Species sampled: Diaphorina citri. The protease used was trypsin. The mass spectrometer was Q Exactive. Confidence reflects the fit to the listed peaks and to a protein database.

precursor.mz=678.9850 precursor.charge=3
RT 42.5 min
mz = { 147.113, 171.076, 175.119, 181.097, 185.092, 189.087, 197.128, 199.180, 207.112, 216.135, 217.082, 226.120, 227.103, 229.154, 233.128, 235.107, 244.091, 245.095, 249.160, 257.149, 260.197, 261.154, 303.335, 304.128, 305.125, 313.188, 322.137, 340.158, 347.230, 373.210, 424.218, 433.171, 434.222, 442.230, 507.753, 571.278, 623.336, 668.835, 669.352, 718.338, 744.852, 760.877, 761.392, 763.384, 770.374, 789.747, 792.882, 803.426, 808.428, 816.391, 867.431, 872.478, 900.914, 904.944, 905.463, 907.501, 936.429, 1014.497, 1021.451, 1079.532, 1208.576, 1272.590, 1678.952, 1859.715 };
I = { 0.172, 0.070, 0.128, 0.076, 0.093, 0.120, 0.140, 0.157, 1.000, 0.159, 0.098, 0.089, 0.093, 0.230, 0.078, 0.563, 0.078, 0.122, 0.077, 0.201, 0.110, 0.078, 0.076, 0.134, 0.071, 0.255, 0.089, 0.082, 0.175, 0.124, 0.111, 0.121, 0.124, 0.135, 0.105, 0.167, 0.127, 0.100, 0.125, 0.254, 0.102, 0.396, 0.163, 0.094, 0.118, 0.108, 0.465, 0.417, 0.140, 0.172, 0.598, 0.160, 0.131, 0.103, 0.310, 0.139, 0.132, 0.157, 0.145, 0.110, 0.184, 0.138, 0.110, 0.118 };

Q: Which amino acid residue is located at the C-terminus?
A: Lysine (K).

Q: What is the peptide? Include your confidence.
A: YASEPSKEEFPM[Oxidation]FESLK
Match confidence: 99%
Also possible: none found

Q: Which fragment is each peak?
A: y1+ (147.11), internal PS (185.09), internal SE-CO (189.09), a2+ (207.11), internal SK (216.14), internal SE (217.08), internal EP (227.10), b2+ (235.11), internal PM[Oxidation] (245.10), y2+ (260.20), b3-H2O+ (304.13), internal PSK (313.19), b3+ (322.14), y3+ (347.23), b4-H2O+ (433.17), y7++ (434.22), internal EPSK (442.23), y8++ (507.75), y5+ (623.34), internal PSKEEF (718.34), y6+ (770.37), y13++ (792.88), y7-CH4SO+ (803.43), y7+ (867.43), y15++ (900.91), y16++ (936.43), y8+ (1014.50), b9+ (1021.45), y10-CH4SO+ (1208.58), y10+ (1272.59)